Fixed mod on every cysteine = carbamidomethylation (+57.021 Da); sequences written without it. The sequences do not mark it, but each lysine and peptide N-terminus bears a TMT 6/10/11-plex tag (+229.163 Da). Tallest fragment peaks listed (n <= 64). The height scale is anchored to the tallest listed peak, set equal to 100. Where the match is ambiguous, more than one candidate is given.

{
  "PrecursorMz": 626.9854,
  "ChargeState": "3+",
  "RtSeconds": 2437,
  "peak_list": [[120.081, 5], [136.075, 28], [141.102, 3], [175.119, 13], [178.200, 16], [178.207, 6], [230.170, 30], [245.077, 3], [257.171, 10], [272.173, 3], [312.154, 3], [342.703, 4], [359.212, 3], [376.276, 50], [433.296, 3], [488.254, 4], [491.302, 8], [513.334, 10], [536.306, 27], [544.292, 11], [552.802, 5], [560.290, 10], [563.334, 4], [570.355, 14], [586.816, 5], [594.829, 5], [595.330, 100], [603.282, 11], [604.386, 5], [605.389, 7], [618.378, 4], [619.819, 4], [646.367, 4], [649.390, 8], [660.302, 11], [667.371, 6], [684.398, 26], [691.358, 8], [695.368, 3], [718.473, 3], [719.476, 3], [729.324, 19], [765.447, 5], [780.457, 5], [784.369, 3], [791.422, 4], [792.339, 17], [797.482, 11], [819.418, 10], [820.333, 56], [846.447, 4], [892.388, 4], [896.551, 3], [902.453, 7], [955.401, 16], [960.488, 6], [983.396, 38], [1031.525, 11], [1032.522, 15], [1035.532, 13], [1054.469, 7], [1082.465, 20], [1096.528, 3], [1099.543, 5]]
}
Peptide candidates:
  EEDGCYVINGHK - 0.99
PTMs: only the fixed ones | Chemical formula: C75[13C]8H129N19[15N]2O26S | Calculated mass: 1877.9347 Da | Mass error: -0.2 ppm | Matched intensity: 50% | Cleavages seen: 11 of 11 | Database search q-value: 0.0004 | From protein: Acyl-CoA dehydrogenase family member 10 (Acad10, Q8K370) | Protein positions: 813-824 | Order taken from the database: none
Marked peaks: immonium Y (136.075); tag ion (230.170); int. ED (245.077); y2(2+) (257.171); y4(2+) (342.703); b1 (359.212); y1 (376.276); b2 (488.254); y2 (513.334); y3 (570.355); b3 (603.282); b4 (660.302); y4-NH3 (667.371); y4 (684.398); y5-NH3 (780.457); a5 (792.339); y5 (797.482); b5 (820.333); y6 (896.551); a6 (955.401); b6 (983.396); a7 (1054.469); b7 (1082.465)

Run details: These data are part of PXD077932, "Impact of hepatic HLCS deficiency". Taxonomy: Mus musculus. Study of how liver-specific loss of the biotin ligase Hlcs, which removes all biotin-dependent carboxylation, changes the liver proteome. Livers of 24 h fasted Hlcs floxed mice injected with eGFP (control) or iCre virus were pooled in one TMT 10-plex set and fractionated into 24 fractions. Sample details: run type: fraction series; material: liver; genotype: Hlcs floxed; time: 24 h fasted; tmt mix: eGFP-injected control and iCre-injected Hlcs liver knockout; fraction: 19. The digestion used trypsin. Run on Orbitrap Fusion Lumos, fragmented with HCD.